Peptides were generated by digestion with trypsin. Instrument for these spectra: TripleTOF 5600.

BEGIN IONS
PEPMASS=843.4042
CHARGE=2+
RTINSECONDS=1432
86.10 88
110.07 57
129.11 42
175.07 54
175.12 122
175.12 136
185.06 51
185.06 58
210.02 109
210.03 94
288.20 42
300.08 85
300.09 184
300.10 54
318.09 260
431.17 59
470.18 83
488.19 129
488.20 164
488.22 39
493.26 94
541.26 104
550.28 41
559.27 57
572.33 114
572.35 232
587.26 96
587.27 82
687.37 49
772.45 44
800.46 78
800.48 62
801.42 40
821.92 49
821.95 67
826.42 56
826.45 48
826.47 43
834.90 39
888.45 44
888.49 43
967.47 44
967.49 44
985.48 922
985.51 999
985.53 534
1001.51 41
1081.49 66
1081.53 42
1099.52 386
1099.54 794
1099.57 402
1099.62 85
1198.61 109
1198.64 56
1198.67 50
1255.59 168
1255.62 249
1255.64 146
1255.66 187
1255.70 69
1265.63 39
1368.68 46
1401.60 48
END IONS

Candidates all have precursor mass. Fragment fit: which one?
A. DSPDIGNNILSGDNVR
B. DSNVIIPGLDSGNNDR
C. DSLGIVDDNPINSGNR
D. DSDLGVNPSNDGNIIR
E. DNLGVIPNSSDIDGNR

D, namely DSDLGVNPSNDGNIIR.

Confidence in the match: 0.99
Peaks accounted for: y1 = 175.12; y2 = 288.20; y5 = 572.35; y6 = 687.37; y7 = 801.42; y8 = 888.45; y9 = 985.51; y9²⁺ = 493.26; y10 = 1099.54; y10²⁺ = 550.28; y11 = 1198.61; y12 = 1255.64; b3 = 318.09; b4 = 431.17; b5 = 488.20; b6 = 587.27; y9-H2O = 967.49; y10-H2O = 1081.53; b2-H2O = 185.06; b3-H2O = 300.09; b5-H2O = 470.18; a2 = 175.07; a6 = 559.27; prec-NH3²⁺ = 834.90; immonium L/I = 86.10